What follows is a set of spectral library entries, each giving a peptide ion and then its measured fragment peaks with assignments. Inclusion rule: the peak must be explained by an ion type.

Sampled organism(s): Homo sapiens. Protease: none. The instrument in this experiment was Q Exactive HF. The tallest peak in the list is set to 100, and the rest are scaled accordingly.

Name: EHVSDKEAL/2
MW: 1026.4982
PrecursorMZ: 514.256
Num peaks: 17
72.082 18 immonium V
84.045 8 immonium E-H2O
84.081 100 immonium K-NH3
86.097 38 immonium L/I
102.056 6 a1
110.072 21 immonium H
132.102 15 y1
203.140 7 y2
239.114 4 a2
249.099 37 b2-H2O
267.109 25 b2
348.166 6 b3-H2O
366.178 12 b3
460.204 7 int. SDKE
662.332 12 y6
761.403 5 y7
807.362 4 b7-H2O
Certainty: firm, 99%

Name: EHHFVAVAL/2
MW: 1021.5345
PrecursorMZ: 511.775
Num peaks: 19
72.082 82 immonium V
86.097 100 immonium L/I
110.072 17 immonium H
120.081 11 immonium F
132.102 85 y1
143.118 13 int. VA-CO
171.113 8 int. VA
203.139 50 y2
285.136 7 int. HF
361.173 10 b6 2+
384.204 9 int. HFV
386.157 11 b3-H2O
404.167 11 b3
523.237 20 a4
533.228 11 b4-H2O
551.235 19 b4
650.304 21 b5
703.333 16 b6-H2O
721.341 51 b6
Certainty: firm, 99%

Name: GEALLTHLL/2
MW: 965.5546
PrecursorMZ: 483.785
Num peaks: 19
84.045 14 immonium E-H2O
86.097 100 immonium L/I
110.072 88 immonium H
132.102 13 y1
157.134 31 int. AL-CO
159.077 51 a2
185.129 11 int. AL
187.072 88 b2
239.114 22 int. TH
251.152 16 int. HL
258.109 58 b3
352.199 38 int. LTH
371.193 15 b4
382.246 32 y3
465.285 24 y4-H2O
578.367 12 y5-H2O
596.379 49 y5
709.461 12 y6
780.499 15 y7
Certainty: firm, 99%